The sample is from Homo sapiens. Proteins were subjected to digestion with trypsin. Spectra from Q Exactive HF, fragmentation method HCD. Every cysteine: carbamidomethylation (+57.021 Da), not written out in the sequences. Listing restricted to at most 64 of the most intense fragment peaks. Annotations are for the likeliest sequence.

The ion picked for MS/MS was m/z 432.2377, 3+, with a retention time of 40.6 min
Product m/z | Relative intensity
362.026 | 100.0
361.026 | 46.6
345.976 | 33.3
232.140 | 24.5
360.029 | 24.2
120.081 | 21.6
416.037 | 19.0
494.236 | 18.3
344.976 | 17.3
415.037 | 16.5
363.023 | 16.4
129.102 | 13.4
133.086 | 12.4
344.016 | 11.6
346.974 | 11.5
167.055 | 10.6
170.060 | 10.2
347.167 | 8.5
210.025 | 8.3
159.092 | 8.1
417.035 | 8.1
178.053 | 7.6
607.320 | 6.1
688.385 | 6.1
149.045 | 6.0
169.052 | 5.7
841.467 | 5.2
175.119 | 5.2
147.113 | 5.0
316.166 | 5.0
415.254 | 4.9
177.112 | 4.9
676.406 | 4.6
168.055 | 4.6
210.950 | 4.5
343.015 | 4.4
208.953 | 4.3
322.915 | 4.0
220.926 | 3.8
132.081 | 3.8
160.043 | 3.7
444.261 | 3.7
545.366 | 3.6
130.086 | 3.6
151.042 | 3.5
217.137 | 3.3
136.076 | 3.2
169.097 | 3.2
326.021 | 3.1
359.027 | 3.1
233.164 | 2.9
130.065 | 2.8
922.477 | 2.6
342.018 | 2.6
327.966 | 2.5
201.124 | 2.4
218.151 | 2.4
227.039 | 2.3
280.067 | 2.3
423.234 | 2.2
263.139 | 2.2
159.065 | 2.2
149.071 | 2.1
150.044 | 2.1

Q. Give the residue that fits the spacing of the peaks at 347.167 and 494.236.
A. A residue mass of 147.068, that of phenylalanine (F), matches the observed gap of 147.069.

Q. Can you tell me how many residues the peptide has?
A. Peptide length = 11 residues.

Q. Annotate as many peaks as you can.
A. 120.081 (immonium F), 175.119 (y1+), 217.137 (a2+), 232.140 (y2+), 347.167 (y3+), 494.236 (y4+), 607.320 (y5+), 688.385 (b6+), 922.477 (y8+)

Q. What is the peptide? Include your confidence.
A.
* MLKPAFIFDGR (0.99)

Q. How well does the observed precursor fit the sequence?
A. +0.7 ppm, based on a calculated m/z of 432.2374.